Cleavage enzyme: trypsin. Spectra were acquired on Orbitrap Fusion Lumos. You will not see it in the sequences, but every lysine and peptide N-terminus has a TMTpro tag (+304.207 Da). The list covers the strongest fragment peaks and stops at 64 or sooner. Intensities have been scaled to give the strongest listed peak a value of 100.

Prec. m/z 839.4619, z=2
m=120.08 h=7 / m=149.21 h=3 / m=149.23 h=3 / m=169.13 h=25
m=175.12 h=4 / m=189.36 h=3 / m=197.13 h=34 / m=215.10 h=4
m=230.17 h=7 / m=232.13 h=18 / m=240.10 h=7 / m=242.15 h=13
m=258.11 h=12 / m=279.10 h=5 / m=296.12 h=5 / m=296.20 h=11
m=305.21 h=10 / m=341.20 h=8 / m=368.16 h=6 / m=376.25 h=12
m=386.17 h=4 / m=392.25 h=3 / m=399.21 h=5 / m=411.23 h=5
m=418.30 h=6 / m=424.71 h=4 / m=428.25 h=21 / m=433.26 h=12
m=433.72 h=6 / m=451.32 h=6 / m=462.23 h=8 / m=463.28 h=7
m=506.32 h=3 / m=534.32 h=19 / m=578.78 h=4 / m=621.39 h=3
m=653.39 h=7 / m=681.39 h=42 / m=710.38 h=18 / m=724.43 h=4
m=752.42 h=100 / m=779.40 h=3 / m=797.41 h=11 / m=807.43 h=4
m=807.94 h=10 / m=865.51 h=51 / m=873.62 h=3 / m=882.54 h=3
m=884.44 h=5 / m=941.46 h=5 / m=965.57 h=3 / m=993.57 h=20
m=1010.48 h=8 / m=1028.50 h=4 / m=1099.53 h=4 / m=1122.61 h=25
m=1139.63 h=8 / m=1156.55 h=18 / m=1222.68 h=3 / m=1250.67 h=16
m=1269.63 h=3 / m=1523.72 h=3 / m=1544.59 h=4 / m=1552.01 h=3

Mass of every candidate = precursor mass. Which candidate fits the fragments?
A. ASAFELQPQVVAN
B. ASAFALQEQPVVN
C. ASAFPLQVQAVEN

B

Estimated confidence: 99%
Annotated peaks:
120.08: F immonium
169.13: int(PV-CO)
197.13: int(PV)
215.10: y2-NH3
232.13: y2
240.10: int(QE-H2O)
242.15: int(LQ)
258.11: int(QE)
296.20: int(PVV)
305.21: cleaved tag
368.16: int(QEQ-H2O)
376.25: b1
386.17: int(QEQ)
411.23: y4-NH3
428.25: y4
463.28: b2
506.32: a3
534.32: b3
653.39: a4
681.39: b4
724.43: a5
752.42: b5
865.51: b6
965.57: a7
993.57: b7
1122.61: b8
1222.68: a9
1250.67: b9